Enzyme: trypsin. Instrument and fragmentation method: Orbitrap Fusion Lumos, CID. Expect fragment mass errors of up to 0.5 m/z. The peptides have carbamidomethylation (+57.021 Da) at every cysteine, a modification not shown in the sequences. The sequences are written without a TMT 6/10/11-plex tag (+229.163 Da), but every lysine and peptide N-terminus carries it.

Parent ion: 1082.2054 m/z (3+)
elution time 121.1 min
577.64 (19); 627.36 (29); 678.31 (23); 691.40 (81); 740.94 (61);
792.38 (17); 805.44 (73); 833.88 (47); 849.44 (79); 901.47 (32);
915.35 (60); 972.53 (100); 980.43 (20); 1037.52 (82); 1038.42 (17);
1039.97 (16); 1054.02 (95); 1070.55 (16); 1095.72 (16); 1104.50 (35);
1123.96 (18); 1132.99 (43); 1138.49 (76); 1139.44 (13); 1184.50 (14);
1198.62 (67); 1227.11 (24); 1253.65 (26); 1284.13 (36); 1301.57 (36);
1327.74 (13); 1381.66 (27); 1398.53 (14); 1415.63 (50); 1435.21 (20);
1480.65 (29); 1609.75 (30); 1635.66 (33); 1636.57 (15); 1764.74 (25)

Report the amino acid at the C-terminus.
Lysine, i.e. K.

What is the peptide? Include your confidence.
  KFMCEVQVEGYNYTGMGNSTNK, secure

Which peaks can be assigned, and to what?
y_4	678.31
y_5	792.38
y_6	849.44
y_7	980.43
y_8	1037.52
y_9	1138.49
y_10	1301.57
y_11	1415.63
y_13	1635.66
y_14	1764.74
b_5++	577.64
b_6	1253.65
b_6++	627.36
b_7	1381.66
b_7++	691.40
b_8	1480.65
b_8++	740.94
b_9	1609.75
b_9++	805.44
b_10++	833.88
b_11++	915.35
b_12++	972.53
b_13++	1054.02
b_14++	1104.50
b_15++	1132.99
b_16++	1198.62
b_17++	1227.11
b_18++	1284.13
b_19++	1327.74
b_21++	1435.21
b_14-H2O++	1095.72
b_15-H2O++	1123.96
y_8 13C	1038.42
y_9 13C	1139.44
y_13 13C	1636.57